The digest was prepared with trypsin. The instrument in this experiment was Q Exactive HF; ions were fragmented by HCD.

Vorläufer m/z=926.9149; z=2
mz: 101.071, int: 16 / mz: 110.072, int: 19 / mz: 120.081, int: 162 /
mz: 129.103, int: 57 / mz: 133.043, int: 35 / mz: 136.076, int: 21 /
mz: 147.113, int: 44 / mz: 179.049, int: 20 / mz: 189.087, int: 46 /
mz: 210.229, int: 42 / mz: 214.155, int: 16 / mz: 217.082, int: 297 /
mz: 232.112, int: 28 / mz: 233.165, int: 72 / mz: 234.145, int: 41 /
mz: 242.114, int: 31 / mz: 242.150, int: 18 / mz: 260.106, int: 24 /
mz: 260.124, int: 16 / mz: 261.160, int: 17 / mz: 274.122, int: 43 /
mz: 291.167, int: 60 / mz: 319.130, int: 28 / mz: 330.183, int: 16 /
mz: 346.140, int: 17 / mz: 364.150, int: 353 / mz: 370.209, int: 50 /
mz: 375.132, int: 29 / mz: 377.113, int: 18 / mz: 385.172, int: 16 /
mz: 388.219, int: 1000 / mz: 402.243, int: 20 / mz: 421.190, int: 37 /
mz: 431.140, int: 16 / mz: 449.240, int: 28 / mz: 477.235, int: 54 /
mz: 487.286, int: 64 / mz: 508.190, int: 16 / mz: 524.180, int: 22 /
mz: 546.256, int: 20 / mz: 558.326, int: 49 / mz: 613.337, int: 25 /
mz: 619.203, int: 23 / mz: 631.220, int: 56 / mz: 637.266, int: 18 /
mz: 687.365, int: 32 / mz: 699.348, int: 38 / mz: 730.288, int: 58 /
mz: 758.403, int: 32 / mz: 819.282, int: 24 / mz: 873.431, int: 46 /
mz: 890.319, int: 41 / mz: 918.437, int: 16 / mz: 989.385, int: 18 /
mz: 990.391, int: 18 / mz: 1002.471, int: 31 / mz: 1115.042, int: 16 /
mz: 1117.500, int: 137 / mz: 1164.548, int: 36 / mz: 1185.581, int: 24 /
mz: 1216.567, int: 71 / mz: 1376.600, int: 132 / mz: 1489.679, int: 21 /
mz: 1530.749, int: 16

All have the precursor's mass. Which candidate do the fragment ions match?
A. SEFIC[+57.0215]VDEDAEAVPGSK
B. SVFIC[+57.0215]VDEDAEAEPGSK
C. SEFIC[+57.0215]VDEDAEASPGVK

Option: A; peptide: SEFIC[+57.0215]VDEDAEAVPGSK. Count of matched b and y ions: 18 for A, 4 for B and 15 for C.

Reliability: 90%
Matched peaks: 388.22 y4+, 364.15 b3+, 217.08 b2+, 120.08 imm(F), 1117.50 y11+, 1376.60 y13+, 233.17 internal-FI-CO, 1216.57 y12+, 487.29 y5+, 291.17 y3+, 129.10 y1-H2O+, 477.24 b4+, 370.21 y4-H2O+, 558.33 y6+, 873.43 y9+, 189.09 a2+, 147.11 y1+, 274.12 internal-IC[+57.0215], 234.15 y2+, 421.19 internal-FIC[+57.0215], 133.04 imm(C(cam)), 687.37 y7+, 758.40 y8+, 242.11 internal-PGS, 1002.47 y10+, 375.13 internal-C[+57.0215]VD, 232.11 internal-C[+57.0215]V-CO, 449.24 a4+, 260.11 internal-C[+57.0215]V, 1489.68 y14+, 637.27 b5+, 346.14 b3-H2O+, 261.16 internal-FI, 431.14 internal-DEDA